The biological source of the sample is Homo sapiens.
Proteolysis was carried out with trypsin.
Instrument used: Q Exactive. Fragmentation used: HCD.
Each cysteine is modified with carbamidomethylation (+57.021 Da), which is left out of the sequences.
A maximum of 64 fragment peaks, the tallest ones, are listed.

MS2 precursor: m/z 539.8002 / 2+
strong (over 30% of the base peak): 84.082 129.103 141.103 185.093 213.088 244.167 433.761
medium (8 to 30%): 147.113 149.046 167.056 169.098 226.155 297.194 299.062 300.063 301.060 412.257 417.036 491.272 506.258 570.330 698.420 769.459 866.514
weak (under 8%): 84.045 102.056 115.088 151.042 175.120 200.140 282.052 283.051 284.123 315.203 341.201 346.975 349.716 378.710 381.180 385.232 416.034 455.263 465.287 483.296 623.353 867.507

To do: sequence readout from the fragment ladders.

Precursor m/z 539.8002 at 2+ works out to 1077.586 Da neutral mass.

y-ion series, C-terminus onward, starting at 19.018 (water plus a proton):
y1 147.113: +128.095 = K
y2 244.167: +97.054 = P
y3 315.203: +71.036 = A
y4 412.257: +97.054 = P
y5 483.296: +71.039 = A
y6 570.330: +87.034 = S
y7 698.420: +128.090 = K
y8 769.459: +71.039 = A
y9 866.514: +97.055 = P
The whole peptide (MH+) lies 212.08 above the last y ion, matching tentatively D + P, order unknown

b series, N-terminal end first, starting from the mass of a proton (1.007):
b2 213.088: +212.081 = tentatively D + P, order unknown
b4 381.180: +168.092 = tentatively A + P, order unknown

From these steps alone: [212.081]PAKSAPAPK.

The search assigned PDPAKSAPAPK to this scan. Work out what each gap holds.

212.081 = PD (calculated 212.080)
Peptide mass: 1077.582 Da (calculated).

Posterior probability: 0.99
Fragment matches: imm K-NH3 84.082 | y1-H2O 129.103 | internal PA-CO 141.103 | y1 147.113 | internal PA 169.098 | a2 185.093 | internal AK 200.140 | b2 213.088 | y2-H2O 226.155 | y2 244.167 | internal DPA 284.123 | y3-H2O 297.194 | y3 315.203 | y7-NH3^2+ 341.201 | y7^2+ 349.716 | b4 381.180 | y8^2+ 385.232 | y4 412.257 | y9^2+ 433.761 | internal PAKSA 455.263 | y5 483.296 | y10^2+ 491.272 | y6 570.330 | y7 698.420 | y8 769.459 | y9 866.514